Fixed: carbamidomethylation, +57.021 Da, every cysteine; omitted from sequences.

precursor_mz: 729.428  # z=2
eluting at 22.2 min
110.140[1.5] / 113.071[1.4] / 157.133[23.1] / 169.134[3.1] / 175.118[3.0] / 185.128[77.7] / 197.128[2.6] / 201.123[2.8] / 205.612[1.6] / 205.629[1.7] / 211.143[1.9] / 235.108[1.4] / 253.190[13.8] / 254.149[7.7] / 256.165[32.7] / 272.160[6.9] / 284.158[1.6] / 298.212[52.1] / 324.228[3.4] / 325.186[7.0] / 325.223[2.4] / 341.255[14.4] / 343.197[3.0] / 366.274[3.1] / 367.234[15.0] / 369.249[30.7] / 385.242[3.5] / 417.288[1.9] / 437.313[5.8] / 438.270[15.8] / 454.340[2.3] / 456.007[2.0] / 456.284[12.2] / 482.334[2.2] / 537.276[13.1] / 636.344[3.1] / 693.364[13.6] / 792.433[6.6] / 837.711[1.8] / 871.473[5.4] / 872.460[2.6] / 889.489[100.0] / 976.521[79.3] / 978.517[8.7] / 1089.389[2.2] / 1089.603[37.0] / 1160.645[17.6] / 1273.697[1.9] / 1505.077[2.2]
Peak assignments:
- 175.118: y1 +R
- 537.276: y5
- 636.344: y6 +V
- 693.364: y7 +G
- 792.433: y8 +V
- 889.489: y9 +P
- 976.521: y10 +S
- 1089.603: y11 +L
- 1160.645: y12 +A
- 185.128: b2 +IA
- 298.212: b3 +L
- 369.249: b4 +A
- 482.334: b5 +L
- 871.473: y9-H2O
- 872.460: y9-NH3
- 157.133: a2
- 341.255: a4
- 454.340: a5
- 169.134: internal-PV-CO
- 197.128: internal-PV
- 201.123: internal-LS
- 235.108: internal-FS
- 254.149: internal-PVG
- 256.165: internal-ALA
- 272.160: internal-ALS
- 284.158: internal-SPV
- 385.242: internal-LALS
Assignment: IALALSPVGVGAFSR
Reliability: 99%
Modifications: none; Monoisotopic mass: 1456.8402 Da; Matched intensity: 83%; Bond coverage: 10 of 14; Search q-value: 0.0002

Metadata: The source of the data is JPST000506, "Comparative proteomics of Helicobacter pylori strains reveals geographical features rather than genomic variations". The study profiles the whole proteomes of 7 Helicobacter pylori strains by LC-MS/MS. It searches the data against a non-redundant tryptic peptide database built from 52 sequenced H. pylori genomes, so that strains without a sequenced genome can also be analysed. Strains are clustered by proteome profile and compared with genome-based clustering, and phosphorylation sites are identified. Peptides were produced with trypsin as the protease.